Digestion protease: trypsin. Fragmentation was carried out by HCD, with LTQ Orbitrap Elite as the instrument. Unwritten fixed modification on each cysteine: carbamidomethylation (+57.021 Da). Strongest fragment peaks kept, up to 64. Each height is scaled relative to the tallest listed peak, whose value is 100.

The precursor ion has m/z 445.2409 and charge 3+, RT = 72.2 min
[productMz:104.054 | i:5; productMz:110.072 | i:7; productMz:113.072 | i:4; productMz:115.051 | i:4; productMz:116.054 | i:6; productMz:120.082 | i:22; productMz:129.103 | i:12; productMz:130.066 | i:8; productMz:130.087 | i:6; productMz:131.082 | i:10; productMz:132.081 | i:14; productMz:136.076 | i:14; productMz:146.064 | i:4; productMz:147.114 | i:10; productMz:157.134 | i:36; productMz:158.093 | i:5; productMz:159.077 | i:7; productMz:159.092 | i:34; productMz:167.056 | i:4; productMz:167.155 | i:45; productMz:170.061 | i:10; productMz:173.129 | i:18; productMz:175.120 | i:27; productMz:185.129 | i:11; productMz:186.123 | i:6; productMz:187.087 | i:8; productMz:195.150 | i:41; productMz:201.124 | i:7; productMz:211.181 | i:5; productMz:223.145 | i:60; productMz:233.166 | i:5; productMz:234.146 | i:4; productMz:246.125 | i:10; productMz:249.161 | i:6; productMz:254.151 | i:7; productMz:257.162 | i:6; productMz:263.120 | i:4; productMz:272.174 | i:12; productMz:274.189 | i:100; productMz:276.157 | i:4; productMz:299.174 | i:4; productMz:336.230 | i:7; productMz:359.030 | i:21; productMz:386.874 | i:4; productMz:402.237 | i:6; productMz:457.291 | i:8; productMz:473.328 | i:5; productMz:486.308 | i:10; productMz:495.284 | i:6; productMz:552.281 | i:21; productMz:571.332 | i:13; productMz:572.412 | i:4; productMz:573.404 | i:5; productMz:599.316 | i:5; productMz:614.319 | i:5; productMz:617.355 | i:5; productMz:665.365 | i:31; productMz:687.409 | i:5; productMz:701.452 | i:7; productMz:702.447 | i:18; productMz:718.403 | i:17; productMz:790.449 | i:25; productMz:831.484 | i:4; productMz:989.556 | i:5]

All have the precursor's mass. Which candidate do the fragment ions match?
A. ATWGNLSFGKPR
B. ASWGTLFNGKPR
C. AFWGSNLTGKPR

Choice B, ASWGTLFNGKPR.

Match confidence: 0.99
Identified fragments:
mz,ion
175.120,y1+ +R
272.174,y2+ +P
457.291,y4+ +GK
571.332,y5+ +N
718.403,y6+ +F
831.484,y7+ +L
989.556,y9+ +GT
495.284,y9++
159.077,b2+ +AS
158.093,y1-NH3+
131.082,a2+
120.082,imm F
159.092,imm W